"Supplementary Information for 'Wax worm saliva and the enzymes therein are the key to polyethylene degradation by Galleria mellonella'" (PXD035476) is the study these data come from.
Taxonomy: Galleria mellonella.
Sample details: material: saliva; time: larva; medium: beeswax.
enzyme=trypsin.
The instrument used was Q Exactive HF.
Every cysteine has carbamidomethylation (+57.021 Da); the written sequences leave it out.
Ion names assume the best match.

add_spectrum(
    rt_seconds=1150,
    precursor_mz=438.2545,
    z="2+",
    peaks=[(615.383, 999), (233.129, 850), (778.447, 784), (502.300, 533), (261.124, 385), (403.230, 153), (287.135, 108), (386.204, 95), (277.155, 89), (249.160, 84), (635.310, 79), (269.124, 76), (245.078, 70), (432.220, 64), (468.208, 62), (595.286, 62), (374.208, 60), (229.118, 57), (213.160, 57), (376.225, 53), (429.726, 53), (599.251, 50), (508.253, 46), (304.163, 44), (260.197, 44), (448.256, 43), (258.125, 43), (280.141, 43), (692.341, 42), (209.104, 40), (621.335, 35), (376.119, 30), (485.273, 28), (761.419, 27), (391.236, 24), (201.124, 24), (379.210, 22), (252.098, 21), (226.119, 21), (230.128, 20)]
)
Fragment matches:
| m/z | ion |
|---|---|
| 304.16 | y2+ +ER |
| 403.23 | y3+ +V |
| 502.30 | y4+ +V |
| 615.38 | y5+ +I |
| 778.45 | y6+ +Y |
| 261.12 | b2+ +PY |
| 374.21 | b3+ +I |
| 287.14 | y2-NH3+ |
| 386.20 | y3-NH3+ |
| 485.27 | y4-NH3+ |
| 761.42 | y6-NH3+ |
| 233.13 | a2+ |
| 201.12 | int(VE-CO) |
| 213.16 | int(IV) |
| 229.12 | int(VE) |
| 249.16 | int(YI-CO) |
| 277.16 | int(YI) |
| 376.23 | int(YIV) |
Peptide call: PYIVVER - 99%
PTMs: none; Bond coverage: 5 of 6; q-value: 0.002; Neutral mass: 874.494 Da